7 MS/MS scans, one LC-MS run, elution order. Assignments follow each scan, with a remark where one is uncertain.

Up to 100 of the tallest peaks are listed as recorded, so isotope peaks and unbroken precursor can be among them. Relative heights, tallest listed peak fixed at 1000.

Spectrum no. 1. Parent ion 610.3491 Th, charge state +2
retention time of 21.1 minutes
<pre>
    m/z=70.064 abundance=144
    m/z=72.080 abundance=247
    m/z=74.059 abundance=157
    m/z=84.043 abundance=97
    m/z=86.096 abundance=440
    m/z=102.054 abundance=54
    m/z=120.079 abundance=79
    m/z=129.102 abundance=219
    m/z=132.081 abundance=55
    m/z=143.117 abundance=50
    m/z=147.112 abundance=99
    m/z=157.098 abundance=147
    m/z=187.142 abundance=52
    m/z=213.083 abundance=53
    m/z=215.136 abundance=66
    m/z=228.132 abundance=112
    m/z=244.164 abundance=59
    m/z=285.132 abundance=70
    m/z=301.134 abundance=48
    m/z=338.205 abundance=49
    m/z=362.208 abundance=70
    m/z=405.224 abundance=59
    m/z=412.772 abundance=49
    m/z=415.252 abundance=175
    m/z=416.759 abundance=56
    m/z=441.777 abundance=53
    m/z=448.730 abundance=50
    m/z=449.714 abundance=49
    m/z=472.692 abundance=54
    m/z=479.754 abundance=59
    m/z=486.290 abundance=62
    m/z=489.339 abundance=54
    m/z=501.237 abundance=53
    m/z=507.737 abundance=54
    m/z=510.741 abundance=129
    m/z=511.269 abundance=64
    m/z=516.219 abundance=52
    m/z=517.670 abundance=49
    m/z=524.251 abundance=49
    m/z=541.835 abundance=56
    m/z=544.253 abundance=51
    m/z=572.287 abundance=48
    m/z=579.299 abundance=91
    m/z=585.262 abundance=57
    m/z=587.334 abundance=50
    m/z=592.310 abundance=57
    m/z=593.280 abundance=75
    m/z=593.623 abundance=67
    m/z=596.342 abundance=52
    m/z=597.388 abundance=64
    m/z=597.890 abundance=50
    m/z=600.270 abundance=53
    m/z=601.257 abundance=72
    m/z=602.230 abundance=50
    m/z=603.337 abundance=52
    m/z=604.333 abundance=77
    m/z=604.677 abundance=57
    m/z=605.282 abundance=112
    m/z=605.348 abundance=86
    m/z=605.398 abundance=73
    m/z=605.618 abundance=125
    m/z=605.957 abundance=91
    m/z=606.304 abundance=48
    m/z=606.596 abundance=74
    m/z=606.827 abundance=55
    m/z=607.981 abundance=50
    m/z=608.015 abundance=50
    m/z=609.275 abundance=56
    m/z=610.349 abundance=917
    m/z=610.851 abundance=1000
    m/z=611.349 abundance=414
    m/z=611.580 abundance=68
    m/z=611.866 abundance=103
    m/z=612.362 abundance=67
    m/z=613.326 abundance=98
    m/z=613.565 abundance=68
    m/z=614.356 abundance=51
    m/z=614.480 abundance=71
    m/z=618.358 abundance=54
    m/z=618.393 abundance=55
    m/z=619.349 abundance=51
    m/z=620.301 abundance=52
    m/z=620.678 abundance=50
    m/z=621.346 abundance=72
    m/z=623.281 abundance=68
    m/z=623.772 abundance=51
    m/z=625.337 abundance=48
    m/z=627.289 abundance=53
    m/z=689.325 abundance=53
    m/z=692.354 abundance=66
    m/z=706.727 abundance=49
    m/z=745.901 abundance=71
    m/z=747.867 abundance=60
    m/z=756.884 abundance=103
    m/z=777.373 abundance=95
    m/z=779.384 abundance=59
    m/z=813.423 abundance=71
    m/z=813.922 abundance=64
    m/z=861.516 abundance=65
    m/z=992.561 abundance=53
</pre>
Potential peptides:
#1 LNMMQITIKK, likely
Peak identities: precursor²⁺ isotope at 610.851, precursor²⁺ at 610.349, imm. L/I at 86.096, precursor²⁺ 2nd isotope at 611.349, y1-H2O at 129.102, imm. T at 74.059, b2 at 228.132, y1 at 147.112, imm. Q-NH3 at 84.043, y7 at 861.516, y4 at 489.339, y8 at 992.561, b5-H2O at 600.270

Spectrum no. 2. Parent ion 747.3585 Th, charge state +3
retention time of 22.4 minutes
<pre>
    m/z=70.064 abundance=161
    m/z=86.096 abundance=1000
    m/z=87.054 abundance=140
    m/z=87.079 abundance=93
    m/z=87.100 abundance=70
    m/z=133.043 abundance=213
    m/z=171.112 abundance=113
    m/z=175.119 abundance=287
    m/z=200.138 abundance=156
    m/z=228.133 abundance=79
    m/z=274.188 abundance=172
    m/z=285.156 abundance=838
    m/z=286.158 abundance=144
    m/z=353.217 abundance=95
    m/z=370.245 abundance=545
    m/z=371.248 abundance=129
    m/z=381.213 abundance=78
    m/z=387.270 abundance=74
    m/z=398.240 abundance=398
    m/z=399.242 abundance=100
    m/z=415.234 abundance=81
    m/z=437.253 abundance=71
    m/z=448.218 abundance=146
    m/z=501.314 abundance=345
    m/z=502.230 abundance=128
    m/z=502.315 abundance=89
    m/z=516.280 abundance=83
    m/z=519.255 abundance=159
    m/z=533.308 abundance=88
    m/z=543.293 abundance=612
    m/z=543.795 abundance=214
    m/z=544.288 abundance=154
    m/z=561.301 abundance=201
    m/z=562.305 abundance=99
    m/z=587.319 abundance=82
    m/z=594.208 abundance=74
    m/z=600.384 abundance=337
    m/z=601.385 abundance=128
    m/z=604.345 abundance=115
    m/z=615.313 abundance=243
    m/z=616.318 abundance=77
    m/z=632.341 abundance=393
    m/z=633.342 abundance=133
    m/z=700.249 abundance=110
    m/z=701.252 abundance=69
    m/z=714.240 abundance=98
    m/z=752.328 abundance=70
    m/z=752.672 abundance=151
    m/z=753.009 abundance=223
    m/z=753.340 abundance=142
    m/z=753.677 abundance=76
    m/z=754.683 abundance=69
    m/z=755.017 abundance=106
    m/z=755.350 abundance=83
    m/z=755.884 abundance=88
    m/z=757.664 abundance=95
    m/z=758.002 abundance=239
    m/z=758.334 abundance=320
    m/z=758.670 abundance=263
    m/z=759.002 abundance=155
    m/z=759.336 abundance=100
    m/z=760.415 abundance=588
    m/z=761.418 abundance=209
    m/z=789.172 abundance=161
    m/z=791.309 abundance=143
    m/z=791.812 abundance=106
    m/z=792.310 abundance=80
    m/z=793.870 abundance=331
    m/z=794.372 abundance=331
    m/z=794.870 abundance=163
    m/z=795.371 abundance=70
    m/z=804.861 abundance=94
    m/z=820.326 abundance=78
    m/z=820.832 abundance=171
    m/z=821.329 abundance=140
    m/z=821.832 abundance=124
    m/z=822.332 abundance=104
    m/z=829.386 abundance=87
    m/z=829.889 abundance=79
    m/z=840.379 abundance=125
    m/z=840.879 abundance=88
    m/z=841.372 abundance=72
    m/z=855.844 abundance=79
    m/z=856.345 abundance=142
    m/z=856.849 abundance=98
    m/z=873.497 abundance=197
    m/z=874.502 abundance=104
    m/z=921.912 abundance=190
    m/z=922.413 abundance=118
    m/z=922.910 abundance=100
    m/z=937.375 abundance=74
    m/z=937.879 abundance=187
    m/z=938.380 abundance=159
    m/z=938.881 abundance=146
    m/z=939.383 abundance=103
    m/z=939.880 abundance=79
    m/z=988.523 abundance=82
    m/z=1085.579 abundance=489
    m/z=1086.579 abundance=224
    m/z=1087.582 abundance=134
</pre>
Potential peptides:
#1 IGNIYAPEDC(+57.02)PDLC(+57.02)VNIVR, carrying a sodium ion in place of a proton (+21.982 Da) at an undetermined site, probable
Peak identities: imm. L/I at 86.096, b3 at 285.156, y9²⁺ at 543.293, y6 at 760.415, y3-NH3 at 370.245, y9 at 1085.579, b4 at 398.240, b6 at 632.341, y4 at 501.314, y5 at 600.384, y1 at 175.119, b6-NH3 at 615.313, y9 isotope at 1086.579, y9²⁺ isotope at 543.795, imm. C(cam) at 133.043, y6 isotope at 761.418, b5 at 561.301, y7 at 873.497, y15²⁺ at 921.912, y2 at 274.188, imm. P at 70.064, int. NI-CO at 200.138, int. GNIY at 448.218, b3 isotope at 286.158, imm. N at 87.054, y9 2nd isotope at 1087.582, b6 isotope at 633.342, y3-NH3 isotope at 371.248, y5 isotope at 601.385, y14²⁺ at 840.379, y15²⁺ isotope at 922.413, a6 at 604.345, b2 at 171.112, y7 isotope at 874.502, y15²⁺ 2nd isotope at 922.910, b4 isotope at 399.242, b5 isotope at 562.305, y13²⁺ at 804.861, y4 isotope at 502.315, y14²⁺ isotope at 840.879, a5 at 533.308, y8 at 988.523, int. NI at 228.133, b4-NH3 at 381.213, b6-NH3 isotope at 616.318, y3 at 387.270, y7²⁺ at 437.253, imm. L/I isotope at 87.100

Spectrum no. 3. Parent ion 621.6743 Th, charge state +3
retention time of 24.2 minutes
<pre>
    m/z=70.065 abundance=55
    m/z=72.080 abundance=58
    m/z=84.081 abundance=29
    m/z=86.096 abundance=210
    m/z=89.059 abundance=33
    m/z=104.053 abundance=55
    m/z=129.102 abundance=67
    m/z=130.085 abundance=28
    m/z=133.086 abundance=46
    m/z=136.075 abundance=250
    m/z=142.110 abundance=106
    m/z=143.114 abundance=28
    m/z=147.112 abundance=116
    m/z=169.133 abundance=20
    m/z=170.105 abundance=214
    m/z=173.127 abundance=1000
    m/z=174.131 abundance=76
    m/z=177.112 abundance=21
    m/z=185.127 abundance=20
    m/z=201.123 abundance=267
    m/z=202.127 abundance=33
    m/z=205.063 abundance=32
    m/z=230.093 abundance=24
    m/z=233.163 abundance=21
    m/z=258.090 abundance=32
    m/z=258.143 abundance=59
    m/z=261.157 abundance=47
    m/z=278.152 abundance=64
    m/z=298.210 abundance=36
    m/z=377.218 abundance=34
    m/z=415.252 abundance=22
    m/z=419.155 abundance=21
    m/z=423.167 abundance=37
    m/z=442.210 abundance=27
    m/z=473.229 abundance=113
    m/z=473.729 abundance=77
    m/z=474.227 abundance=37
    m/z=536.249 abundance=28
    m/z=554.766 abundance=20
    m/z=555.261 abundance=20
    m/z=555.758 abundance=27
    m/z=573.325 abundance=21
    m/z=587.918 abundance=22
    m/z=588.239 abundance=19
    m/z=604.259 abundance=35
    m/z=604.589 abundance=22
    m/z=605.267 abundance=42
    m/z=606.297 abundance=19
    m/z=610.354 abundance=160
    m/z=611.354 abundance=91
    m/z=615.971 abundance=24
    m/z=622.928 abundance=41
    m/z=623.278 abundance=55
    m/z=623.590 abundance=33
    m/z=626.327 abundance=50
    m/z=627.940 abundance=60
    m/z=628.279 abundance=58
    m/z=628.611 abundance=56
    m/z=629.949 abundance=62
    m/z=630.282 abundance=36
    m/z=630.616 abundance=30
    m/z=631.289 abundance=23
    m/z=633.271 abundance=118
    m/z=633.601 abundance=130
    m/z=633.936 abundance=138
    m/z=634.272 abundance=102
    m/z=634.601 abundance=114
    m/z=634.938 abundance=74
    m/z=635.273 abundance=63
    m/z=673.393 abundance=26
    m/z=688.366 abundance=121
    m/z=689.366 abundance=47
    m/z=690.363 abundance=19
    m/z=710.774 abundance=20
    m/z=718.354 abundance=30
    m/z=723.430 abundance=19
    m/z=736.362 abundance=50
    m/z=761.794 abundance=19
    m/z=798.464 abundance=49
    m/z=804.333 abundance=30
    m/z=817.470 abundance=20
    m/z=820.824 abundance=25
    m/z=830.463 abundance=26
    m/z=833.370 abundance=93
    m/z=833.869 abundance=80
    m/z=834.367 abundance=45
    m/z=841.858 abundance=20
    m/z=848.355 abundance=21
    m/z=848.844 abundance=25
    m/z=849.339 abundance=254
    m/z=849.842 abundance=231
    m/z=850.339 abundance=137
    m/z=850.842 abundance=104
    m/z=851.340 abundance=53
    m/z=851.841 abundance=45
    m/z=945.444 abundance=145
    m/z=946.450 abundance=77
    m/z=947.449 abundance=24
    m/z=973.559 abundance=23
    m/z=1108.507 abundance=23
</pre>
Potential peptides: no peptide assigned

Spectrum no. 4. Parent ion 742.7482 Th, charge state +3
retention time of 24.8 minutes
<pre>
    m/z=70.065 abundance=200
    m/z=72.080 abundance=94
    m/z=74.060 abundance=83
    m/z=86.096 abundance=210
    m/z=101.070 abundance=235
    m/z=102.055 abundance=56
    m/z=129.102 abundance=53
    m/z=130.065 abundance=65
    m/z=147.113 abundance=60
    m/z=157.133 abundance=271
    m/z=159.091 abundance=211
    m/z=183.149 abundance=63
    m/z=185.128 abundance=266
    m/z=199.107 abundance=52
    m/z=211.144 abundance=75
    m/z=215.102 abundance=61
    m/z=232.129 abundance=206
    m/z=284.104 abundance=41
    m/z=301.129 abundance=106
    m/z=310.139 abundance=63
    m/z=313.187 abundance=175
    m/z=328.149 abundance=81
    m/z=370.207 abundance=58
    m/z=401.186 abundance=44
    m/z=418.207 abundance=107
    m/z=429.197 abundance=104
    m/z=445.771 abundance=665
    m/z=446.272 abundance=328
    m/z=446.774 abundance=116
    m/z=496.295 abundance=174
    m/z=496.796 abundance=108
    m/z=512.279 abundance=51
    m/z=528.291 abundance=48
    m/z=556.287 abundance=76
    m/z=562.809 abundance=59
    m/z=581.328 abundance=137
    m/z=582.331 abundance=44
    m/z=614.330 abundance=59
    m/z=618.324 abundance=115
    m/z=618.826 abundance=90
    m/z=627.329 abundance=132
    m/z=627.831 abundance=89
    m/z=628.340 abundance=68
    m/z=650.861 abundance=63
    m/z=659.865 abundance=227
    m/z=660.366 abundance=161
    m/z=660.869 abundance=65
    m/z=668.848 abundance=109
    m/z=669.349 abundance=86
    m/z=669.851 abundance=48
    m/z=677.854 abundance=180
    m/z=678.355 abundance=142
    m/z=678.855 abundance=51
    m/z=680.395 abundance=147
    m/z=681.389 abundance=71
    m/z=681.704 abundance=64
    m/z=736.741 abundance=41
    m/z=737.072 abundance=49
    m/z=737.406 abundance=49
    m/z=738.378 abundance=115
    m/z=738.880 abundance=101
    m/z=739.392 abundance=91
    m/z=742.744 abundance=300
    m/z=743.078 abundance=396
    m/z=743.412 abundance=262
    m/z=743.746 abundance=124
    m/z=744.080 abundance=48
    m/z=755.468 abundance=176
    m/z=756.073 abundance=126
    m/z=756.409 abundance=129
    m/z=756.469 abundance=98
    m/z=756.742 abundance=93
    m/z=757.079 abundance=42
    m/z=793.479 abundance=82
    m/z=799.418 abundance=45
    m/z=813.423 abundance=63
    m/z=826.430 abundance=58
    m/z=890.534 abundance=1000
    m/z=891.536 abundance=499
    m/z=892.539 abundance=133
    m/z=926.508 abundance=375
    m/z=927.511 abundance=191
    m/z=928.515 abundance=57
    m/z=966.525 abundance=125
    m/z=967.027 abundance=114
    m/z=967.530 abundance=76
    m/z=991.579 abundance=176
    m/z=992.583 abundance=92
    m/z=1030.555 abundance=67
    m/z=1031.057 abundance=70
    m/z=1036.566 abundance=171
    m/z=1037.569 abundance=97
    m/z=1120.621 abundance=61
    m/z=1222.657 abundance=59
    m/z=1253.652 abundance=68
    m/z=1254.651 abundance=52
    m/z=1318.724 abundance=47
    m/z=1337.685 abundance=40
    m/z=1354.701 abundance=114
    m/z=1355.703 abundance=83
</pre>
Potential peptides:
#1 ALQGWKELPT(-18.01)ETPLVSAYLK, possible
#2 ALQGWKELPTE(-18.01)TPLVSAYLK, unlikely
Peak identities (first sequence): y8 at 890.534, y8²⁺ at 445.771, y8 isotope at 891.536, precursor³⁺ isotope at 743.078, b8 at 926.508, y8²⁺ isotope at 446.272, precursor³⁺ at 742.744, a2 at 157.133, b2 at 185.128, precursor³⁺ 2nd isotope at 743.412, imm. Q at 101.070, imm. W at 159.091, imm. L/I at 86.096, imm. P at 70.065, b8 isotope at 927.511, y9 at 991.579, b3 at 313.187, y9²⁺ at 496.295, y6 at 680.395, y5 at 581.328, y8 2nd isotope at 892.539, precursor³⁺ 3rd isotope at 743.746, y8²⁺ 2nd isotope at 446.774, b11²⁺ at 618.324, b12²⁺ at 668.848, y9²⁺ isotope at 496.796, imm. V at 72.080, y9 isotope at 992.583, b11²⁺ isotope at 618.826, b12²⁺ isotope at 669.349, y1²⁺ at 74.060, y7 at 793.479, int. ETP at 328.149, b5 at 556.287, int. LP at 211.144, b7 at 813.423, int. PT(-18.01)E at 310.139, y12²⁺ at 650.861, int. LP-CO at 183.149, y10 at 1120.621, y1 at 147.113, b4 at 370.207, b8 2nd isotope at 928.515, imm. E at 102.055, y1-H2O at 129.102, int. TP at 199.107, b9²⁺ at 512.279, precursor-H2O³⁺ isotope at 737.072, precursor-H2O³⁺ 2nd isotope at 737.406, b12²⁺ 2nd isotope at 669.851, a5 at 528.291, y5 isotope at 582.331, precursor-H2O³⁺ at 736.741

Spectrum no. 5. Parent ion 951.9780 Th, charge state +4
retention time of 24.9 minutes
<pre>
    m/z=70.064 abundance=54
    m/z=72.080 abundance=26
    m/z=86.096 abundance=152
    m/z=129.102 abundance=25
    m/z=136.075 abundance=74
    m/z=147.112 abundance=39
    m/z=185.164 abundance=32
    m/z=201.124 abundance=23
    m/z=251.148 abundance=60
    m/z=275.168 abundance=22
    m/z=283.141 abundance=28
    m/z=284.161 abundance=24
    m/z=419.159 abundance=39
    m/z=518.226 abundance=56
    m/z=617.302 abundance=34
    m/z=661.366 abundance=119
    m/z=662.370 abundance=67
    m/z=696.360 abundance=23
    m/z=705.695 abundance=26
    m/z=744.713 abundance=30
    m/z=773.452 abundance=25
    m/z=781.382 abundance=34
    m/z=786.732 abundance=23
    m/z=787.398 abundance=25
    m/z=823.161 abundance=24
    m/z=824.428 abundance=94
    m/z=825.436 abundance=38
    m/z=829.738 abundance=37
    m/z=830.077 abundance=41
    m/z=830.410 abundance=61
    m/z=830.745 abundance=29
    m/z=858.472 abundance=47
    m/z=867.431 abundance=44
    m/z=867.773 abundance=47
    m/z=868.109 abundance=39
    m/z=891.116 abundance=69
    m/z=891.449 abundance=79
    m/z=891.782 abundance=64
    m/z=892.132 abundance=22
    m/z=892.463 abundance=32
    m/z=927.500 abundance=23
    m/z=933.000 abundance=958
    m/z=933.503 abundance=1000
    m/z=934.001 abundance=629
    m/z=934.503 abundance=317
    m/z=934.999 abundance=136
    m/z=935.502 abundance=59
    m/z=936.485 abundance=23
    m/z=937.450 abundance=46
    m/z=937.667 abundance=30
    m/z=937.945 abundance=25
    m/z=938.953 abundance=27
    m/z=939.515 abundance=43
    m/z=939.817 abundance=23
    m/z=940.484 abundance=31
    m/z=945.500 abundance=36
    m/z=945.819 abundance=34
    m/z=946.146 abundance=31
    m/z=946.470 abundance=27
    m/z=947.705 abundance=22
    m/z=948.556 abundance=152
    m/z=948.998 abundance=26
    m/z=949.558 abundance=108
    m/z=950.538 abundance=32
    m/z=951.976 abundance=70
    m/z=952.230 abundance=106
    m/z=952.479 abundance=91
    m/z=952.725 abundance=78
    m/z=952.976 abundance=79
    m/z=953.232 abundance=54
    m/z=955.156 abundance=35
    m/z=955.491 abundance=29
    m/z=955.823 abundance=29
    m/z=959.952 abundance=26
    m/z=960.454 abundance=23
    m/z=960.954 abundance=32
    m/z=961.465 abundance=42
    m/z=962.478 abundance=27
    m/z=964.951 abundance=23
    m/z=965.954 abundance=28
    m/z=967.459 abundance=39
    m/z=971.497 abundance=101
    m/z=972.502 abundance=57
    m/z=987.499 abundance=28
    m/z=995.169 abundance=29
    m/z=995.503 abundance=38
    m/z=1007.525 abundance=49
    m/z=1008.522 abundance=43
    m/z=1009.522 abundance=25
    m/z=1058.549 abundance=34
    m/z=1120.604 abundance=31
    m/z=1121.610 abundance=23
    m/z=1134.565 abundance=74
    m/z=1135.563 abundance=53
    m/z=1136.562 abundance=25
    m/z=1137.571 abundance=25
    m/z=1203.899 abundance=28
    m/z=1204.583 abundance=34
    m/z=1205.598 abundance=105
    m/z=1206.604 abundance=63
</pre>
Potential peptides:
#1 LHSMKEGIHAQQKEPMIGVN(+0.98)QELAYFYPELFR, possible
#2 LHSMKEGIHAQQKEPMIGVNQ(+0.98)ELAYFYPELFR, unlikely
#3 LHSMKEGIHAQQKEPMIGVNQELAYFYPELFR with an M+1 precursor, unlikely
Peak identities (first sequence): imm. L/I at 86.096, y5 at 661.366, precursor⁴⁺ isotope at 952.230, y9 at 1205.598, y7 at 971.497, y6 at 824.428, precursor⁴⁺ 2nd isotope at 952.479, b24³⁺ isotope at 891.449, precursor⁴⁺ 3rd isotope at 952.725, imm. Y at 136.075, y8 at 1134.565, precursor⁴⁺ at 951.976, b24³⁺ at 891.116, y5 isotope at 662.370, b24³⁺ 2nd isotope at 891.782, y9 isotope at 1206.604, b22³⁺ 2nd isotope at 830.410, b2 at 251.148, y7 isotope at 972.502, imm. P at 70.064, y8 isotope at 1135.563, b23³⁺ isotope at 867.773, b23³⁺ at 867.431, b22³⁺ isotope at 830.077, b23³⁺ 2nd isotope at 868.109, y6 isotope at 825.436, b22³⁺ at 829.738, b22³⁺ 3rd isotope at 830.745, b19³⁺ at 705.695, imm. V at 72.080, y8 3rd isotope at 1137.571, y8 2nd isotope at 1136.562, b21³⁺ at 786.732, precursor-NH3⁴⁺ at 947.705

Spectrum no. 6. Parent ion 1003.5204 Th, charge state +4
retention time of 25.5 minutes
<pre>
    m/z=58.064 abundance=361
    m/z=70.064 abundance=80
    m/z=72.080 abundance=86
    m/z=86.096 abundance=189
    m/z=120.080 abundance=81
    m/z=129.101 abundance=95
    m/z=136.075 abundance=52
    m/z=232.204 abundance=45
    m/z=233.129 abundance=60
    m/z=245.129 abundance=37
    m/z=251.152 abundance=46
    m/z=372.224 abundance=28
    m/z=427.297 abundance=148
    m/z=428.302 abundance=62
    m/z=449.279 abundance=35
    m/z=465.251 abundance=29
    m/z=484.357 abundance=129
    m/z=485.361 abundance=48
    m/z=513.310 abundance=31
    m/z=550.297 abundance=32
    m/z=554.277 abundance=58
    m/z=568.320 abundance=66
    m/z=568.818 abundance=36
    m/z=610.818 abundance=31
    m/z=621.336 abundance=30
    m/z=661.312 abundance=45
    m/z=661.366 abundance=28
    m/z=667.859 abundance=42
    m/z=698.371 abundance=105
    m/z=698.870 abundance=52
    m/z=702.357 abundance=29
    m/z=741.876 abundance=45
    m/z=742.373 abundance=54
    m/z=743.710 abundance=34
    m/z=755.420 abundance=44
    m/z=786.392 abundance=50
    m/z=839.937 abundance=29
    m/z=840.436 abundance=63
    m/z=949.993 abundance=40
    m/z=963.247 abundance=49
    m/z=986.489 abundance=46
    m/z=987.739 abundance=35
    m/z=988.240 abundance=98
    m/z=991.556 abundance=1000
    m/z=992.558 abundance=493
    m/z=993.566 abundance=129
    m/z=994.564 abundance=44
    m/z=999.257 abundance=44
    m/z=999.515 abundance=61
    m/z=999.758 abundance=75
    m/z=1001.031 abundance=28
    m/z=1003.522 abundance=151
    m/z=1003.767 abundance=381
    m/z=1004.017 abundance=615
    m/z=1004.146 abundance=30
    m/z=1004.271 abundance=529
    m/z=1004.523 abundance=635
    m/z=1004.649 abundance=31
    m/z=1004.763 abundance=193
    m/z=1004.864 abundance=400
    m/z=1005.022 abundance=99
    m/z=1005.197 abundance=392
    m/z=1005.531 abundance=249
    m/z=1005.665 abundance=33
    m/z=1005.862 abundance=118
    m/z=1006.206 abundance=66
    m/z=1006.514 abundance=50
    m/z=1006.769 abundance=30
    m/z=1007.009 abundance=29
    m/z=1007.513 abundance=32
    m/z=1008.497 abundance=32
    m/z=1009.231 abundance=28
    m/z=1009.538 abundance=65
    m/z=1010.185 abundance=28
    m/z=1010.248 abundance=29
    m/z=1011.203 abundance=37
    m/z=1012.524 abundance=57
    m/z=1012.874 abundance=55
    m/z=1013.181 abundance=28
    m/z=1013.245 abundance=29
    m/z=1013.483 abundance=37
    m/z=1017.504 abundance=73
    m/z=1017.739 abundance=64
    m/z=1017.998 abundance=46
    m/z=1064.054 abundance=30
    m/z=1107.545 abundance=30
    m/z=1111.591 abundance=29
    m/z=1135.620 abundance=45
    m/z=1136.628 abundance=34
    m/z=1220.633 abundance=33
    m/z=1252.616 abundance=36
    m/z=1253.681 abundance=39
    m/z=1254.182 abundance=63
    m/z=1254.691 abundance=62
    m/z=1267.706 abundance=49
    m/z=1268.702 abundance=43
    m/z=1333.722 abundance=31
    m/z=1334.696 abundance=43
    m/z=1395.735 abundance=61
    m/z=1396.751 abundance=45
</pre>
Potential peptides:
#1 YPSYGLNYYQQKPVALINN(+0.98)QFLPYPYYAKPAAVR, unlikely
#2 YPSYGLN(+0.98)YYQQKPVALINNQFLPYPYYAKPAAVR, unlikely
#3 YPSYGLNYYQQKPVALINNQFLPYPYYAKPAAVR with an M+1 precursor, unlikely
Peak identities (first sequence): imm. L/I at 86.096, y12²⁺ at 698.371, imm. V at 72.080, imm. F at 120.080, imm. P at 70.064, precursor-NH3⁴⁺ 2nd isotope at 999.758, y10²⁺ at 568.320, y22²⁺ isotope at 1254.182, y22²⁺ 2nd isotope at 1254.691, y12 at 1395.735, precursor-NH3⁴⁺ isotope at 999.515, a2 at 233.129, imm. Y at 136.075, y12²⁺ isotope at 698.870, y10 at 1135.620, precursor-NH3⁴⁺ at 999.257, y16²⁺ at 949.993, y22²⁺ at 1253.681, y10²⁺ isotope at 568.818, y10 isotope at 1136.628, y5 at 513.310, y19-NH3²⁺ at 1111.591

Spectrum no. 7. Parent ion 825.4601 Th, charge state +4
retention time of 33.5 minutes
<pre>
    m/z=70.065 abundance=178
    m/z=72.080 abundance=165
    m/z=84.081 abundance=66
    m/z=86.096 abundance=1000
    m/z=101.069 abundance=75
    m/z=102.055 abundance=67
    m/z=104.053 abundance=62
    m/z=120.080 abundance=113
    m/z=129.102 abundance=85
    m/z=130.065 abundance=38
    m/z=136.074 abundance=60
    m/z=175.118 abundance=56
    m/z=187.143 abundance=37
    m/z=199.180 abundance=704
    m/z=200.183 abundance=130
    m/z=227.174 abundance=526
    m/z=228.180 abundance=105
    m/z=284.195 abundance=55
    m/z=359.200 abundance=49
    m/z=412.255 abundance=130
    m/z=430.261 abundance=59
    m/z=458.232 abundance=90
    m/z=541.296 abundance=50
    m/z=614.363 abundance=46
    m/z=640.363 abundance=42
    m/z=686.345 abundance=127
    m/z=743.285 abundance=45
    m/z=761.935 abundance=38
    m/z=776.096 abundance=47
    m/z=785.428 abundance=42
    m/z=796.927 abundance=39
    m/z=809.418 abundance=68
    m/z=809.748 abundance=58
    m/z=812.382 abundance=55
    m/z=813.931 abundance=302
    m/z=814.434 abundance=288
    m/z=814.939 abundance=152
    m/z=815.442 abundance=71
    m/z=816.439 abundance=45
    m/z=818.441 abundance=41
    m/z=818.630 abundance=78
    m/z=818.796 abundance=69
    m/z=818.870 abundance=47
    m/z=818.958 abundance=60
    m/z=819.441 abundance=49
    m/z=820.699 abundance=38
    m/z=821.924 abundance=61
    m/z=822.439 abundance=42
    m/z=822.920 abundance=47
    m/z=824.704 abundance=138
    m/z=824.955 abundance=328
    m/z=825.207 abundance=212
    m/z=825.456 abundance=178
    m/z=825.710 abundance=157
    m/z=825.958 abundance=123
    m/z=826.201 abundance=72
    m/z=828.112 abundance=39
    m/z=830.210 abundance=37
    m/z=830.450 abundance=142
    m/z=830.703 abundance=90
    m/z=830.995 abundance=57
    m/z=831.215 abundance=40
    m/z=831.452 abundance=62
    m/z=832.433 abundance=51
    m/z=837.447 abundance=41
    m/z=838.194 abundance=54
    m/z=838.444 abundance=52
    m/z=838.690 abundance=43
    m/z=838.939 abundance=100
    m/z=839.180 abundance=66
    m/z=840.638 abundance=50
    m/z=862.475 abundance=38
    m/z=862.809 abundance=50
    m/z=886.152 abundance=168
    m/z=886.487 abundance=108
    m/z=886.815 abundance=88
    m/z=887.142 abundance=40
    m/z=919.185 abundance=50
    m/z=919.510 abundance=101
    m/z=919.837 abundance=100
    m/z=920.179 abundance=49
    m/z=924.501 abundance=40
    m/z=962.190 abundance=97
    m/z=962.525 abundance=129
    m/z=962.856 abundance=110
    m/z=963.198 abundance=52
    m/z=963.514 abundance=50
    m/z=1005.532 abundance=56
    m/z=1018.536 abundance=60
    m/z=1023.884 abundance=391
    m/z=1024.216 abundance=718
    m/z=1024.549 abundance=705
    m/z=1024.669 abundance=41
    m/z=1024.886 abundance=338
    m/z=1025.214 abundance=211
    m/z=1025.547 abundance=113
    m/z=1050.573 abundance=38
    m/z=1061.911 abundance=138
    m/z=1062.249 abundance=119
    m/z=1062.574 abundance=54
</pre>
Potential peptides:
#1 ILGQEVAFININKELLQQVMKTVVEPADR with an M+3 precursor, likely
Peak identities: imm. L/I at 86.096, y27³⁺ isotope at 1024.216, y27³⁺ 2nd isotope at 1024.549, a2 at 199.180, b2 at 227.174, y27³⁺ at 1023.884, y27³⁺ 3rd isotope at 1024.886, precursor⁴⁺ isotope at 824.955, precursor⁴⁺ 2nd isotope at 825.207, imm. P at 70.065, precursor⁴⁺ 3rd isotope at 825.456, y23³⁺ at 886.152, imm. V at 72.080, precursor⁴⁺ at 824.704, b4 at 412.255, a2 isotope at 200.183, y25³⁺ isotope at 962.525, y6 at 686.345, imm. F at 120.080, y25³⁺ 2nd isotope at 962.856, y23³⁺ isotope at 886.487, b2 isotope at 228.180, y25³⁺ at 962.190, y4 at 458.232, y23³⁺ 2nd isotope at 886.815, imm. Q at 101.069, imm. E at 102.055, imm. K-NH3 at 84.081, imm. M at 104.053, y1 at 175.118, b3 at 284.195, y25³⁺ 3rd isotope at 963.198, b5 at 541.296, y22³⁺ isotope at 862.809, y24³⁺ at 919.185, b6 at 640.363, y23³⁺ 3rd isotope at 887.142, y22³⁺ at 862.475

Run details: Digestion protease: trypsin. For these spectra the fragmentation method was CID.